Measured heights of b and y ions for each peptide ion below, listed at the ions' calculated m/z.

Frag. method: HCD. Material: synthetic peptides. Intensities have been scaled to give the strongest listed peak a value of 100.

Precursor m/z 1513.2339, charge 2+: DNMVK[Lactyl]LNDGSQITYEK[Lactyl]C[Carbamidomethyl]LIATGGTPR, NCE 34
(175.119,24) [y1]
(230.077,46) [b2]
(272.172,34) [y2]
(361.118,80) [b3]
(460.186,21) [b4]
(487.262,44) [y5]
(588.310,41) [y6]
(659.347,100) [y7]
(660.302,19) [b5]
(772.431,19) [y8]
(773.386,15) [b6]

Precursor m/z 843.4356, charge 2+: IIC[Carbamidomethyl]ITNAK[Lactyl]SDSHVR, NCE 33
(175.119,15) [y1]
(227.175,19) [b2]
(274.187,5) [y2]
(411.246,5) [y3]
(498.278,29) [y4]
(543.270,3) [y9²⁺]
(593.794,3) [y10²⁺]
(613.305,7) [y5]
(650.336,3) [y11²⁺]
(700.337,31) [y6]
(900.453,34) [y7]
(971.490,30) [y8]
(1085.533,40) [y9]
(1186.581,100) [y10]
(1299.665,37) [y11]

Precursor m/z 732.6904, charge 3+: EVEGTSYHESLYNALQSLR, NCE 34
(175.119,86) [y1]
(229.118,38) [b2]
(288.203,16) [y2]
(375.235,42) [y3]
(503.294,77) [y4]
(516.230,9) [b5]
(616.378,79) [y5]
(687.415,54) [y6]
(715.873,25) [y12²⁺]
(801.458,100) [y7]
(919.955,26) [y16²⁺]
(964.521,90) [y8]
(984.477,26) [y17²⁺]
(1034.011,8) [y18²⁺]
(1077.605,23) [y9]
(1164.637,64) [y10]
(1293.680,51) [y11]
(1430.739,25) [y12]

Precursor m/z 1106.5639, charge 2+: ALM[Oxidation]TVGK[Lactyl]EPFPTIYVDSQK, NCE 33
(147.113,7) [y1]
(185.128,13) [b2]
(275.171,7) [y2]
(332.164,29) [b3]
(362.203,20) [y3]
(433.212,22) [b4]
(477.230,27) [y4]
(532.280,6) [b5]
(576.299,31) [y5]
(589.301,7) [b6]
(739.362,56) [y6]
(789.417,7) [b7]
(852.446,13) [y7]
(918.460,3) [b8]
(953.494,7) [y8]
(1033.511,4) [b18²⁺]
(1050.547,76) [y9]
(1197.615,9) [y10]
(1294.668,100) [y11]
(1423.710,17) [y12]
(1623.826,6) [y13]
(1680.848,31) [y14]

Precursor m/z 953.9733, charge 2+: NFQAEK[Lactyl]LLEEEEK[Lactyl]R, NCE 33
(175.119,22) [y1]
(262.119,18) [b2]
(375.235,25) [y2]
(390.177,40) [b3]
(461.214,19) [b4]
(504.278,15) [y3]
(590.257,10) [b5]
(633.320,26) [y4]
(762.363,35) [y5]
(790.373,8) [b6]
(891.405,54) [y6]
(903.457,4) [b7]
(1004.490,100) [y7]
(1117.573,65) [y8]
(1317.690,49) [y9]
(1446.732,42) [y10]
(1517.769,52) [y11]
(1645.828,10) [y12]

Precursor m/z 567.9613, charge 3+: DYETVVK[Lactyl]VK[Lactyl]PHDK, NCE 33
(147.113,9) [y1]
(200.103,2) [y3²⁺]
(248.629,2) [y4²⁺]
(262.140,10) [y2]
(279.098,30) [b2]
(348.687,3) [y5²⁺]
(398.222,3) [y6²⁺]
(399.199,19) [y3]
(408.140,5) [b3]
(454.224,2) [b7²⁺]
(496.251,100) [y4]
(498.280,22) [y7²⁺]
(509.188,3) [b4]
(547.814,28) [y8²⁺]
(597.348,8) [y9²⁺]
(608.256,1) [b5]
(647.872,7) [y10²⁺]
(696.367,46) [y5]
(712.393,9) [y11²⁺]
(795.436,63) [y6]
(995.552,62) [y7]
(1094.620,41) [y8]
(1193.689,6) [y9]

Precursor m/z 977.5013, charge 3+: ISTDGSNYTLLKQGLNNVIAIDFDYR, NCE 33
(175.119,48) [y1]
(201.123,13) [b2]
(302.171,10) [b3]
(338.182,8) [y2]
(417.198,36) [b4]
(453.209,4) [y3]
(647.338,7) [b12²⁺]
(715.305,6) [y5]
(1165.573,100) [b11]
(1315.167,16) [y23²⁺]
(1365.690,49) [y24²⁺]
(1421.727,6) [b13]

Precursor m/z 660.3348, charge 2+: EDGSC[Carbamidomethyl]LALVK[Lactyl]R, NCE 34
(175.119,49) [y1]
(245.077,6) [b2]
(302.098,5) [b3]
(375.235,23) [y2]
(474.303,41) [y3]
(587.388,58) [y4]
(658.425,100) [y5]
(771.509,61) [y6]
(1075.593,13) [y9]

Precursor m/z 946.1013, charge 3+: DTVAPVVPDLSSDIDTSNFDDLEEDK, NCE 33
(147.113,100) [y1]
(217.082,45) [b2]
(262.140,29) [y2]
(316.150,77) [b3]
(387.187,48) [b4]
(633.309,73) [y5]
(748.336,46) [y6]
(863.363,31) [y7]
(1010.431,27) [y8]
(1124.474,22) [y9]
(1211.506,24) [y10]
(1312.554,30) [y11]
(1427.581,30) [y12]

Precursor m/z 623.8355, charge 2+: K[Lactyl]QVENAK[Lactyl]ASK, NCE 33
(147.113,13) [y1]
(234.145,18) [y2]
(305.182,23) [y3]
(329.182,60) [b2]
(428.250,16) [b3]
(505.298,20) [y4]
(557.293,3) [b4]
(576.335,8) [y5]
(690.378,18) [y6]
(742.373,4) [b6]
(819.421,43) [y7]
(918.489,100) [y8]
(1046.548,15) [y9]